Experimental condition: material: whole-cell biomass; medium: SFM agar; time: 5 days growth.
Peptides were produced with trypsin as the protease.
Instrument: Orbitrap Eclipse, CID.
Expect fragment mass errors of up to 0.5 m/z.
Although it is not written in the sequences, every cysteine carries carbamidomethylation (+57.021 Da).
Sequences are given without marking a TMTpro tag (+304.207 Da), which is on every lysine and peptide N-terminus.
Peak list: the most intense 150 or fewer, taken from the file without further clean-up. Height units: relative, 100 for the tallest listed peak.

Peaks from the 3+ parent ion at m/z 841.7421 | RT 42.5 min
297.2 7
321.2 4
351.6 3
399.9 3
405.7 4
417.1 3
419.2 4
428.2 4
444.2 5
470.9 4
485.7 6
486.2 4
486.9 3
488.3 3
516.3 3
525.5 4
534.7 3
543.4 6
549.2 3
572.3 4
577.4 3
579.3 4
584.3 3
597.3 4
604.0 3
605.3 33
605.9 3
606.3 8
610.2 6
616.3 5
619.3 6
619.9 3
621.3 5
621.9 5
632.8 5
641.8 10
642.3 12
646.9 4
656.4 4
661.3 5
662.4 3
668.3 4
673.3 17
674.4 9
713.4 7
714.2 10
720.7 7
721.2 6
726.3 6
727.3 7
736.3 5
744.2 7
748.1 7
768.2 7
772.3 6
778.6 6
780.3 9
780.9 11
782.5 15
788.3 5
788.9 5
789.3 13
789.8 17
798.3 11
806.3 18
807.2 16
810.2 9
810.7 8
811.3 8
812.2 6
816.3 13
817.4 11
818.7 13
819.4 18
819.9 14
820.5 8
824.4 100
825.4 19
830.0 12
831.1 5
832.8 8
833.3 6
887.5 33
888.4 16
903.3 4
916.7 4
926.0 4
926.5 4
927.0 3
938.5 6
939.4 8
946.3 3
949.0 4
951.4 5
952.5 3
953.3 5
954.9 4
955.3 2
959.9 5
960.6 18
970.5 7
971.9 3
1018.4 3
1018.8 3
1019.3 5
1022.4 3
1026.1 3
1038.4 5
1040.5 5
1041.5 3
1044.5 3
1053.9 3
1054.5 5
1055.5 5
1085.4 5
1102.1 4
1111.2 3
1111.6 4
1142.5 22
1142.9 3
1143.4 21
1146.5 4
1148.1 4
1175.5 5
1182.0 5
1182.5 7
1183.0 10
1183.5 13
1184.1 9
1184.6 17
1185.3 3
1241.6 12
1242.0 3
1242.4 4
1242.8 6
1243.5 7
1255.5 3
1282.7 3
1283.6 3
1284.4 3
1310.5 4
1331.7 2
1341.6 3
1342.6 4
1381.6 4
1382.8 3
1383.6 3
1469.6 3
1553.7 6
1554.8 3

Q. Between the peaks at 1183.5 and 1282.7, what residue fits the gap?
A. The spacing comes out at 99.2. That corresponds to valine (V), residue mass 99.1.

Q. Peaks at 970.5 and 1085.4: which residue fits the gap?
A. Difference 114.9, in line with aspartate (D) (residue mass 115.0).

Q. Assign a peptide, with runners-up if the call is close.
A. NGEPNAPAQVVGDCHGQANQR [almost certain]

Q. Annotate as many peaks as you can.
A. 488.3 (y(4)), 616.3 (y(5) +Q), 673.3 (y(6) +G), 970.5 (y(8) +CH), 1085.4 (y(9) +D), 1142.5 (y(10) +G), 1241.6 (y(11) +V), 621.3 (y(11)(2+)), 818.7 (y(15)(2+)), 419.2 (b(1) +N), 605.3 (b(3) +GE), 816.3 (b(5) +PN), 887.5 (b(6) +A), 1055.5 (b(8) +PA), 1183.5 (b(9) +Q), 1282.7 (b(10) +V), 642.3 (b(10)(2+)), 798.3 (b(5)-18), 674.4 (y(6) M+1), 888.4 (b(6) M+1), 1283.6 (b(10) M+1)

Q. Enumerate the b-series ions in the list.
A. b1, b3, b5, b6, b8, b9 and b10.

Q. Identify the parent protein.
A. Ricin B lectin domain-containing protein (KY5_6830, A0A291QJV3), residues 86 to 106.

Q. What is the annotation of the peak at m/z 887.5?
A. You are looking at b(6) at m/z 887.5, which corresponds to the first 6 residues (NGEPNA), charge 1+.